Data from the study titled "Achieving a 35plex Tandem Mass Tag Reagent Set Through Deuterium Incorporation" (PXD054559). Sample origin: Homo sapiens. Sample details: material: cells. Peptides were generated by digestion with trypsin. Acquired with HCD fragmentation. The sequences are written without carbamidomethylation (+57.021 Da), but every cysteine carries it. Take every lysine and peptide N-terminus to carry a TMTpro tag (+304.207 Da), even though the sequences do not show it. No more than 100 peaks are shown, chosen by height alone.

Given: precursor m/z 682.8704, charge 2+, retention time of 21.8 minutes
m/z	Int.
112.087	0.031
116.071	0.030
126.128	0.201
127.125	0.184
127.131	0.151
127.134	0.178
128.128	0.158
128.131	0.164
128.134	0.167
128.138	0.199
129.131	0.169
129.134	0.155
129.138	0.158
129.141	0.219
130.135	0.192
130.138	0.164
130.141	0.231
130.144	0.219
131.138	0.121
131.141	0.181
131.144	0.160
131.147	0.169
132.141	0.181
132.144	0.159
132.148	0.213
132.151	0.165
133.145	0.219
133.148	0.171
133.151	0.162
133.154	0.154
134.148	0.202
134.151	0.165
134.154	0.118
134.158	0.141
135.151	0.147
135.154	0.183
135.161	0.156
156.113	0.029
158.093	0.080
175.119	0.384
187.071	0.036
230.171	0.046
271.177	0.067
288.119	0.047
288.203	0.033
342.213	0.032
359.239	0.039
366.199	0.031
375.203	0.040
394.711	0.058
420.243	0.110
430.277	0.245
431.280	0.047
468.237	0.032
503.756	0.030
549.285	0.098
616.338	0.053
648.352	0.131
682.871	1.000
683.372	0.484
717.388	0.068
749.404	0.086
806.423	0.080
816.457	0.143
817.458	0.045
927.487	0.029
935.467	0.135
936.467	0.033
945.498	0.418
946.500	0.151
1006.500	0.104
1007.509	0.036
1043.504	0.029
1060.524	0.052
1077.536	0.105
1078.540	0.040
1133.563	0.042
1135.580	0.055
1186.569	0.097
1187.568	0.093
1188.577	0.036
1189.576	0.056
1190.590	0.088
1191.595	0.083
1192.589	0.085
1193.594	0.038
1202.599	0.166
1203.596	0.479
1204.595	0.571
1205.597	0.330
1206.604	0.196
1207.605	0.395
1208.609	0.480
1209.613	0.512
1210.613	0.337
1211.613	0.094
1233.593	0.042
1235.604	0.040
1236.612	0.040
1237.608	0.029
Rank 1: DEVTGEAALR
Conf.: 99%
Modifications: only the fixed ones
Formula: C51[13C]7H98N14[15N]2O21
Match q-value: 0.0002
Protein match: Tether containing UBX domain for GLUT4 (ASPSCR1, Q9BZE9)
Residues: 143-152
Neutral mass: 1363.726 Da
Order not shown by the fragments: none
Fragment ions: imm. R-NH3 = 112.087, reporter = 126.128, reporter = 127.125, reporter = 127.131, reporter = 127.134, reporter = 128.128, reporter = 128.131, reporter = 128.134, reporter = 128.138, reporter = 129.131, reporter = 129.134, reporter = 129.138, reporter = 129.141, reporter = 130.135, reporter = 130.138, reporter = 130.141, reporter = 130.144, reporter = 131.138, reporter = 131.141, reporter = 131.144, reporter = 131.147, reporter = 132.141, reporter = 132.144, reporter = 132.148, reporter = 132.151, reporter = 133.145, reporter = 133.148, reporter = 133.151, reporter = 133.154, reporter = 134.148, reporter = 134.151, reporter = 134.154, reporter = 134.158, reporter = 135.151, reporter = 135.154, reporter = 135.161, y1-NH3 = 158.093, y1 = 175.119, y2-NH3 = 271.177, int. TGE = 288.119, y2 = 288.203, y3-NH3 = 342.213, y3 = 359.239, b1 = 420.243, y4 = 430.277, y4 iso1 = 431.280, b2 = 549.285, y6 = 616.338, b3 = 648.352, prec^2 = 682.871, prec^2 iso1 = 683.372, y7 = 717.388, b4 = 749.404, b5 = 806.423, y8 = 816.457, y8 iso1 = 817.458, y9-H2O = 927.487, b6 = 935.467, b6 iso1 = 936.467, y9 = 945.498, y9 iso1 = 946.500, b7 = 1006.500, b7 iso1 = 1007.509, b8 = 1077.536, b8 iso1 = 1078.540